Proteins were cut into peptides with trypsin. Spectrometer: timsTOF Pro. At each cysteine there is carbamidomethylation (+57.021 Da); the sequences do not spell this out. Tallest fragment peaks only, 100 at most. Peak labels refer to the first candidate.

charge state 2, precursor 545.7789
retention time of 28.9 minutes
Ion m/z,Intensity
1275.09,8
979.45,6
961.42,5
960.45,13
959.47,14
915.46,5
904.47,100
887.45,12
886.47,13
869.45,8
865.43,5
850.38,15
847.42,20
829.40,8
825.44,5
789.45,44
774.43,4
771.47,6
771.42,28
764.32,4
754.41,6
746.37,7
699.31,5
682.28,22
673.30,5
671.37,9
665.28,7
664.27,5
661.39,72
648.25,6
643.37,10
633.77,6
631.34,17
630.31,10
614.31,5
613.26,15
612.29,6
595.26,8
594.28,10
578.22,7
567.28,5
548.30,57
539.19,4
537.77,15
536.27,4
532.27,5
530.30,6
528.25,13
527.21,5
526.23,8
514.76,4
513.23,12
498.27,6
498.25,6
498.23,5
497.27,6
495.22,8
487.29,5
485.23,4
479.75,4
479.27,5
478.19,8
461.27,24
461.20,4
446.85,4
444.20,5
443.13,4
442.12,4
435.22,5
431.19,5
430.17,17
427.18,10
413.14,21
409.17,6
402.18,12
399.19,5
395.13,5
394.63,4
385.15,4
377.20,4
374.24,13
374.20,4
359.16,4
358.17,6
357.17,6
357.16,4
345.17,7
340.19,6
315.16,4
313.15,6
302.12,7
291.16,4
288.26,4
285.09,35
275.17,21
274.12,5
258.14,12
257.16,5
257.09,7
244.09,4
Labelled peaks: y2 = 275.17, y3 = 374.24, y4 = 461.27, y5 = 548.30, y6 = 661.39, y7 = 789.45, y8 = 904.47, b2 = 302.12, b3 = 430.17, y2-NH3 = 258.14, y5-H2O = 530.30, y6-H2O = 643.37, y8-H2O = 886.47, y8-NH3 = 887.45, b3-NH3 = 413.14, b4-NH3 = 526.23, b5-NH3 = 613.26, b6-H2O = 699.31, a2 = 274.12, a3 = 402.18, internal SVQ = 315.16, internal DQL = 357.17
Call: WDQLSSVQK
Confidence in the match: 99%
Not ruled out: none found
Modifications: none | Calculated mass: 1089.5455 Da | Intensity explained: 46% | Precursor neutral mass: 1089.543 Da | Order taken from the database: Q8-K9